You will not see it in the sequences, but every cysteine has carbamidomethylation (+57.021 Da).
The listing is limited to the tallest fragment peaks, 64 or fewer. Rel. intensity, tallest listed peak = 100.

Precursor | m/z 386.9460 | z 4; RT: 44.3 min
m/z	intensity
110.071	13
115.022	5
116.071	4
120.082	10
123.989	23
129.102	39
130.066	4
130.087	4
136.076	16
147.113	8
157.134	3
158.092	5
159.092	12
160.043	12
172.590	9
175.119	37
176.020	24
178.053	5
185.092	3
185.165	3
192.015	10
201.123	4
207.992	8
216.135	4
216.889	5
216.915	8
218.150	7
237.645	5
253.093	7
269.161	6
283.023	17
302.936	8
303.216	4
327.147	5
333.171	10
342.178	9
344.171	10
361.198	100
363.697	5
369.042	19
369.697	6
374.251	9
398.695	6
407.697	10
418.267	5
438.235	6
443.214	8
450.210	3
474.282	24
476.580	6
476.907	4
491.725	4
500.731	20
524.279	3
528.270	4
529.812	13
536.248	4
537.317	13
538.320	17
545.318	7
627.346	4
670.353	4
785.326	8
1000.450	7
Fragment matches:
361.198  y2
175.119  y1
474.282  y3
500.731  b10++
110.071  imm H
159.092  imm W
344.171  y2-NH3
407.697  b8++
333.171  b7-H2O++
342.178  b7++
172.590  y2-NH3++
443.214  b9++
545.318  y4
1000.450  b10
398.695  b8-H2O++
237.645  y3++
158.092  y1-NH3
216.135  b2
536.248  b11++
491.725  b10-H2O++
Plausible peptides: {"SKGAHTTMADALWR": 0.99}
Chemical formula: C66H105N21O20S | Precursor mass error: -1.1 ppm | Bonds covered: 8 of 13 | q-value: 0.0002 | Protein: Protein polybromo-1 (PBRM1, Q86U86) | Location: 1655-1668 | Protein's organism: Homo sapiens | Precursor neutral mass: 1543.755 Da | Order not fixed by the main ion series: S1-K2, G3-T7

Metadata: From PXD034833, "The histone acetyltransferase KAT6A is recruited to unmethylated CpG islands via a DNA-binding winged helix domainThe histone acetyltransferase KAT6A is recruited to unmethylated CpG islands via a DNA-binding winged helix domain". Organism of origin: Homo sapiens. Conditions of this sample: strain: HEK293; material: cells; extract: FLAG immunoprecipitation. Digestion of the proteins employed trypsin. Mass spectrometer Q Exactive HF, fragmentation HCD.